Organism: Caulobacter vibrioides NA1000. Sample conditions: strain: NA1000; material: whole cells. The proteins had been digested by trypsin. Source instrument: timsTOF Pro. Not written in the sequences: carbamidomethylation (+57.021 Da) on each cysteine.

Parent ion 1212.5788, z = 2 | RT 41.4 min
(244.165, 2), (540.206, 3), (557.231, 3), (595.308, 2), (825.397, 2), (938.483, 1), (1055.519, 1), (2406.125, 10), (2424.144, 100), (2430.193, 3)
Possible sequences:
1) QGENQPYGQAWNIITESTYPK	probable, 90%
Elemental formula: C108H158N28O36
Intensity explained: 90%
Bond coverage: 6 of 20
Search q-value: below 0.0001
Protein: M16 family peptidase (CCNA_02661, A0A0H3CB39)
Residues: 190-210
Species: Caulobacter vibrioides
Measured neutral mass: 2423.143 Da
Order not fixed by the main ion series: Q1-E3, N4-Q5, P6-I13, T15-E16, S17-Y19, P20-K21
Fragment annotation: 244.165: y2, 540.206: b5-NH3, 557.231: b5, 595.308: y5, 825.397: y7, 938.483: y8, 1055.519: y18^2, 2424.144: precursor